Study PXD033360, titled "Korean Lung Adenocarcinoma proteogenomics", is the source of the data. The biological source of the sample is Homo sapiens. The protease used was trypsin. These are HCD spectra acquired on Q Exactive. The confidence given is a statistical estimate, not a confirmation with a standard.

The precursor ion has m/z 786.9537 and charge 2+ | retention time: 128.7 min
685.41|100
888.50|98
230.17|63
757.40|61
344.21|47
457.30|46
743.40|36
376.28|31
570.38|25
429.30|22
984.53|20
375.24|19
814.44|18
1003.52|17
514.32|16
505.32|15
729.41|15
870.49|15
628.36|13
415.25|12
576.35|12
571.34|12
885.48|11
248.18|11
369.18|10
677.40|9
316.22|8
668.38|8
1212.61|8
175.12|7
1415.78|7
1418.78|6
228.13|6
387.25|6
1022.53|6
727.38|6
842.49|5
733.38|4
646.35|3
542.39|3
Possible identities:
  (+229.16)-NLIDPNTAEK(+229.16) (confidence 0.99)
Chemical formula: C63[13C]8H119N15[15N]2O22
Theoretical neutral mass: 1571.8925 Da
Precursor mass error: +0.2 ppm
Backbone bonds with an ion: 8 of 9
Species: Homo sapiens
Precursor neutral mass: 1571.893 Da
Matched peaks:
| m/z | ion |
|---|---|
| 230.17 | tag ion |
| 316.22 | a1 |
| 344.21 | b1 |
| 376.28 | y1 |
| 429.30 | a2 |
| 457.30 | b2 |
| 505.32 | y2 |
| 542.39 | a3 |
| 570.38 | b3 |
| 576.35 | y3 |
| 668.38 | b4-NH3 |
| 677.40 | y4 |
| 685.41 | b4 |
| 870.49 | y6-H2O |
| 888.50 | y6 |
| 1003.52 | y7 |
Likely interfering peptide: (+229.16)-GQVGGEINVEM(+15.99)DAAPGVDLSR (3+), giving y1 175.12, y3 375.24, b2 415.25, b3 514.32, b4 571.34, b5 628.36, y6 646.35, y7 743.40, b6 757.40, y8 814.44, y9 885.48, b8 984.53